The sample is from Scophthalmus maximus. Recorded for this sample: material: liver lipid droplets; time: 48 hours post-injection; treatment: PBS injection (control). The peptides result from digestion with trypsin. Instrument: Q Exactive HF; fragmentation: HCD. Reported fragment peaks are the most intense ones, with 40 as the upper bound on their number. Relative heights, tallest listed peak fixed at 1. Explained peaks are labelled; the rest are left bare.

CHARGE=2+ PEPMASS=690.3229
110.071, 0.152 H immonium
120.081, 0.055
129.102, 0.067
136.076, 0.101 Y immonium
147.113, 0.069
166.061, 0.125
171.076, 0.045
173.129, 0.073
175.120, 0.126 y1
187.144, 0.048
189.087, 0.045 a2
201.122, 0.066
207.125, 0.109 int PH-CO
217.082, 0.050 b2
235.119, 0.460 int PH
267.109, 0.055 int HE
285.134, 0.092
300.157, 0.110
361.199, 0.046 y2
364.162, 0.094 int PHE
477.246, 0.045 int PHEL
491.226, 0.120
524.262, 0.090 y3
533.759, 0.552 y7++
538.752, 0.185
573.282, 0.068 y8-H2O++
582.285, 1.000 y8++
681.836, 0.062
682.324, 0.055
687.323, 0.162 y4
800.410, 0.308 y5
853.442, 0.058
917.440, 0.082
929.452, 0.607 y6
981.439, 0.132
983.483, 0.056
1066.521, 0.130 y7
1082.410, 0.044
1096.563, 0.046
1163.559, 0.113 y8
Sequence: TDPHELYYWR (confidence 0.99)
Mass error: +0.5 ppm
Source protein: Bifunctional UDP-N-acetylglucosamine 2-epimerase/N-acetylmannosamine kinase (SMAX5B_007359, A0A2U9BP59)
Protein's organism: Scophthalmus maximus
Measured neutral mass: 1378.631 Da
Specificity: one end was not made by the enzyme
Residues the ladder does not order: T1-D2